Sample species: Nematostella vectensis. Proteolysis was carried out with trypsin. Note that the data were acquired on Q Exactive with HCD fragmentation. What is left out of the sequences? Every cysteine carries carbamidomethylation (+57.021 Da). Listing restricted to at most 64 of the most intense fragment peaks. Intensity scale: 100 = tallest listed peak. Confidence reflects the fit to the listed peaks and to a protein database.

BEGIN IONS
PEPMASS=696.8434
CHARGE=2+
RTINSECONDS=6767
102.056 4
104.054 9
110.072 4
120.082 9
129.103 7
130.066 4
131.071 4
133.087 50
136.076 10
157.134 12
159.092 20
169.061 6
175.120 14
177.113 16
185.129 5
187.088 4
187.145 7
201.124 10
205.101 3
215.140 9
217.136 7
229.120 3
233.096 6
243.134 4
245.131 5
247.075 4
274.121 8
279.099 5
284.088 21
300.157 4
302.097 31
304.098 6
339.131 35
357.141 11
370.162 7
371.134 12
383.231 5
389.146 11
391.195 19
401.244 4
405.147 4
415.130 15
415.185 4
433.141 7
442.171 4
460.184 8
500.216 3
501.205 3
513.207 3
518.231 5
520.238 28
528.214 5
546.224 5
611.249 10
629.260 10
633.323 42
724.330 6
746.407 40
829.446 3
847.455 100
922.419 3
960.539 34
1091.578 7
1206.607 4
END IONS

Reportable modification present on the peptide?
No.

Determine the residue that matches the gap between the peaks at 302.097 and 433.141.
For a gap of 131.044, the match is methionine (M), with residue mass 131.040.

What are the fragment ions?
175.120 (y1 +R), 391.195 (y3 +SE), 520.238 (y4 +E), 633.323 (y5 +L), 746.407 (y6 +L), 847.455 (y7 +T), 960.539 (y8 +L), 1091.578 (y9 +M), 1206.607 (y10 +D), 302.097 (b3 +EGD), 433.141 (b4 +M), 546.224 (b5 +L), 829.446 (y7-18), 169.061 (b2-18), 284.088 (b3-18), 415.130 (b4-18), 528.214 (b5-18), 629.260 (b6-18), 102.056 (a1), 405.147 (a4), 518.231 (a5), 187.145 (internal LT-28), 215.140 (internal LT), 217.136 (internal ML-28), 243.134 (internal LE), 245.131 (internal ML), 247.075 (internal DM), 304.098 (internal GDM), 104.054 (M immonium)

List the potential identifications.
EGDMLTLLESER
Match confidence: very strong, 99%

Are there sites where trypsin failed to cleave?
It has none.